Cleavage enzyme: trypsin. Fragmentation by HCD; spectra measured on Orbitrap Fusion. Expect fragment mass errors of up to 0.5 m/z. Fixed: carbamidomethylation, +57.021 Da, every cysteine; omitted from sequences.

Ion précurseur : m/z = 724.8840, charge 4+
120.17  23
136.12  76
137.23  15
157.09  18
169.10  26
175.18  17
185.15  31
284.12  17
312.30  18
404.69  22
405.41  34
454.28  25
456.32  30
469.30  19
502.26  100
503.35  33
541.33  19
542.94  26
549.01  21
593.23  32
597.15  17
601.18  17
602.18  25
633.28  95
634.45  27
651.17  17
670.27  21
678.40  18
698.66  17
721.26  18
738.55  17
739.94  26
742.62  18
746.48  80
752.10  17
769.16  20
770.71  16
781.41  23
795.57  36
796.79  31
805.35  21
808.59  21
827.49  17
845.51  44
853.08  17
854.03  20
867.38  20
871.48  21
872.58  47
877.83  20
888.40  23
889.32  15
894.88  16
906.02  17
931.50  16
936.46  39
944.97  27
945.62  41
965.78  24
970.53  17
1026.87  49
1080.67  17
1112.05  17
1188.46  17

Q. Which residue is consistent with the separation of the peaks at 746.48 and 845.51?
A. The gap equals 99.03 and corresponds to valine (V), which has a residue mass of 99.07.

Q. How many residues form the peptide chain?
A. Its length is 27 residues.

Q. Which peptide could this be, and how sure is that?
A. LADPGSPTLIQDRDGAPALYVLMPMRV, 0.99

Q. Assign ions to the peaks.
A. y4+ at 502.26 | y5+ at 633.28 | y6+ at 746.48 | imm. Y at 136.12 | b20++ at 1026.87 | y7+ at 845.51 | b16-H2O++ at 795.57 | y3+ at 405.41 | y4+ 13C at 503.35 | b2+ at 185.15 | y5+ 13C at 634.45 | b19++ at 944.97 | y16+++ at 602.18 | b5+ at 454.28 | b18++ at 888.40 | b15++ at 769.16 | b6+ at 541.33 | a2+ at 157.09 | b17++ at 853.08 | y7-H2O+ at 827.49

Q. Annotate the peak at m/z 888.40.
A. The identity of the m/z 888.40 peak is b18++: the first 18 residues (LADPGSPTLIQDRDGAPA), charge 2+.

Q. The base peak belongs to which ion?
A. m/z 502.26, ion y4+, the last 4 residues (PMRV), charge 1+.

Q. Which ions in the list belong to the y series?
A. y3, y4, y5, y6, y7 and y16.